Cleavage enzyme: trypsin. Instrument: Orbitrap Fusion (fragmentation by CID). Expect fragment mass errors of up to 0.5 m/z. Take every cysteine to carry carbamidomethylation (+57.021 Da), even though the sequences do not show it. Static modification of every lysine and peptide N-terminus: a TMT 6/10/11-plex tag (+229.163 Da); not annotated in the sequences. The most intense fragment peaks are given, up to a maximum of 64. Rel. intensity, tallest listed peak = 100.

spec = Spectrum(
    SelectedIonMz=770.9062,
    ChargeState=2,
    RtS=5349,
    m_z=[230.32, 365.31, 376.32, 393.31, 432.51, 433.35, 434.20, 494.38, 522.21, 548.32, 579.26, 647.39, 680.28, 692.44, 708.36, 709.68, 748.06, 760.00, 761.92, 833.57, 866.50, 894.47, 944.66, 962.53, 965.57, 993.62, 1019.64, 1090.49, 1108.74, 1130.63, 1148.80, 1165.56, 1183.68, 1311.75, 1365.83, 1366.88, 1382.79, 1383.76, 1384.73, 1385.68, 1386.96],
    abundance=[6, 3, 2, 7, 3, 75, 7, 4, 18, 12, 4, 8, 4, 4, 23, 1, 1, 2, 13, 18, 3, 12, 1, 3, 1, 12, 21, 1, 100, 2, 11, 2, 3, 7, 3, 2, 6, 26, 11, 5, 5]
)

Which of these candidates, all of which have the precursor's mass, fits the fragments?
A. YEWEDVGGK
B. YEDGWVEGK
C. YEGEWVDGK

C. The number of matched b and y ions is 10 for A, 8 for B and 16 for C.

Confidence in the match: 99%
Marked peaks: 365.31 -> a1 | 376.32 -> y1 | 393.31 -> b1 | 433.35 -> y2 | 434.20 -> y2 isotope | 494.38 -> a2 | 522.21 -> b2 | 548.32 -> y3 | 579.26 -> b3 | 647.39 -> y4 | 680.28 -> a4 | 708.36 -> b4 | 761.92 -> parent-H2O 2+ | 833.57 -> y5 | 866.50 -> a5 | 894.47 -> b5 | 944.66 -> y6-H2O | 962.53 -> y6 | 993.62 -> b6 | 1019.64 -> y7 | 1090.49 -> b7-H2O | 1108.74 -> b7 | 1130.63 -> y8-H2O | 1148.80 -> y8 | 1165.56 -> b8